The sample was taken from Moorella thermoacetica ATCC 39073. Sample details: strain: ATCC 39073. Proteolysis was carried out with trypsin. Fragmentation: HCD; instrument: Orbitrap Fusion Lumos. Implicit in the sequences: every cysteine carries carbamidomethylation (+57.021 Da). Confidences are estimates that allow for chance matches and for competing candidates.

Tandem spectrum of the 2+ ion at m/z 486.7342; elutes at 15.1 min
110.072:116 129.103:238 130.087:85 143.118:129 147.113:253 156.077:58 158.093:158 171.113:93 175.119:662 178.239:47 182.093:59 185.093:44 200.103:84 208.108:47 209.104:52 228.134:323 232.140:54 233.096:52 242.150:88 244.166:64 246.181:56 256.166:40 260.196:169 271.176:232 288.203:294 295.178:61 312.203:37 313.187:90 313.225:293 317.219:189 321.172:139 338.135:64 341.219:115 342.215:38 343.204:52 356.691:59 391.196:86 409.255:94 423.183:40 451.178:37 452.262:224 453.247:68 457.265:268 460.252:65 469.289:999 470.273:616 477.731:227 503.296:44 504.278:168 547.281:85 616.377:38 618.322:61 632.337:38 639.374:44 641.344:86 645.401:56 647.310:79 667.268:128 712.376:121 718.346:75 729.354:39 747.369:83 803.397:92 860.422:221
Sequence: EMAHLTDR
Match confidence: 99%
PTMs: none; Molecular formula: C39H65N13O14S; Matched intensity: 22%; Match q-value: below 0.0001; Order not fixed by the main ion series: E1-M2, T6-D7
Marked peaks: 110.07 = imm. H, 158.09 = y1-17, 175.12 = y1, 233.10 = a2, 321.17 = y5(2+), 356.69 = y6(2+), 391.20 = y3, 451.18 = b4-18, 477.73 = p-18(2+), 504.28 = y4, 641.34 = y5, 712.38 = y6
Likely also present: QPEASGDIR/2 at m/z 486.74, with 288.20 = y2, 460.25 = y4, 547.28 = y5, 618.32 = y6, 747.37 = y7